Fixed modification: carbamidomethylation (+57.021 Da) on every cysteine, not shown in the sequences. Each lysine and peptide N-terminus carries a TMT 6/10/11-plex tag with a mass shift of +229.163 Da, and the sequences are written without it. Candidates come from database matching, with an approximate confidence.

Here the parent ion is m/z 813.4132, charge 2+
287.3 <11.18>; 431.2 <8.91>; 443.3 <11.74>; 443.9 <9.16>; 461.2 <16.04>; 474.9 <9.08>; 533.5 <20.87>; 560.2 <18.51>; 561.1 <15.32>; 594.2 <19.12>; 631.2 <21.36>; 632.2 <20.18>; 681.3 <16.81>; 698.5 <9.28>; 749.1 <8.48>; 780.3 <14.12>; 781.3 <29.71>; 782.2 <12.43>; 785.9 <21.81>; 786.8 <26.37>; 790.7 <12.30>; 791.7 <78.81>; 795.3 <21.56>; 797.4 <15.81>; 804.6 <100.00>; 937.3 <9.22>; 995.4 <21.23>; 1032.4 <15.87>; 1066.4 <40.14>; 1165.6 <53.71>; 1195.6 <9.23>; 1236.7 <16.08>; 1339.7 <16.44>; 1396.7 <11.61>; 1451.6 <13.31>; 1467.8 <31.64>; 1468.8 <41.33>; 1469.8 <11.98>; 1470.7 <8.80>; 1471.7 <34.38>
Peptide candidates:
1. GGSYSQWAVATNR (prob. 0.99)
Mods: only the fixed ones
Mass error: -2.6 ppm
Explained intensity: 46%
Cleavages seen: 9 of 12
Precursor neutral mass: 1624.812 Da
Peaks accounted for: 804.6 [precursor-H2O++] | 1165.6 [b9] | 1066.4 [b8] | 631.2 [y6] | 995.4 [b7] | 594.2 [b4] | 560.2 [y5] | 681.3 [b5] | 1339.7 [y12] | 1236.7 [b10] | 461.2 [y4] | 1032.4 [y9] | 1451.6 [b12] | 443.3 [y4-H2O] | 287.3 [b1] | 1195.6 [y10] | 431.2 [b3]

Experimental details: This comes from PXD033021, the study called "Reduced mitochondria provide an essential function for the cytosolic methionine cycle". Organism: Paratrimastix pyriformis. The sample: material: cells; tmt channels: differential centrifugation subcellular fractions (LOPIT). The proteins were cleaved with trypsin. Tandem mass spectra were obtained on Orbitrap Fusion by means of CID fragmentation. Fragment masses are of low resolution, good to about 0.5 m/z.